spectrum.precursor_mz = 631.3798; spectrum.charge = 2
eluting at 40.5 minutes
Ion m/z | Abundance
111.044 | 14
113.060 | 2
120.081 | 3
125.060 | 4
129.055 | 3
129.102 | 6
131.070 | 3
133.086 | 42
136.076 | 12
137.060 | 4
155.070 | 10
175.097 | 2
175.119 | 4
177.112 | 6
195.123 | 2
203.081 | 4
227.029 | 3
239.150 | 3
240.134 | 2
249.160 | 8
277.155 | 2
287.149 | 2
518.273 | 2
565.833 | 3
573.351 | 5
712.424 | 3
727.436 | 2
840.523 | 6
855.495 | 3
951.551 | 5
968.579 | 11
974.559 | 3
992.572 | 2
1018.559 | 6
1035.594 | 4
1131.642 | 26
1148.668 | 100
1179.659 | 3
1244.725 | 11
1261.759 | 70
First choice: IYQKRWVRL
Match probability: 0.99
Theoretical neutral mass: 1260.7455 Da | Explained intensity: 61% | Backbone bonds with an ion: 5 of 8 | Source protein: Arf-GAP with Rho-GAP domain, ANK repeat and PH domain-containing protein 1 (ARAP1, Q96P48) | Taxon: Homo sapiens | Precursor neutral mass: 1260.745 Da
Assigned peaks:
mz,ion
136.076,imm. Y
249.160,a2
277.155,b2
565.833,b8²⁺
573.351,y4
712.424,y5-NH3
840.523,y6-NH3
968.579,y7-NH3
974.559,b7
1131.642,y8-NH3
1148.668,y8
1261.759,p

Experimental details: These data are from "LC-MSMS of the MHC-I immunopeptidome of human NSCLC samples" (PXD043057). This one is from Homo sapiens. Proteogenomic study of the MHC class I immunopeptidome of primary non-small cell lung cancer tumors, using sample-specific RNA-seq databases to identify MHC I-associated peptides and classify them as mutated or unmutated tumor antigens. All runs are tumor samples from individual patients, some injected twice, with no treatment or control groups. Sample details: material: lung tumor tissue; clinical group: non-small cell lung carcinoma; extract: MHC class I immunoprecipitation (W6/32), eluted peptides. The spectra come from peptides that were not subjected to protease digestion. Acquisition was done on orbitrap.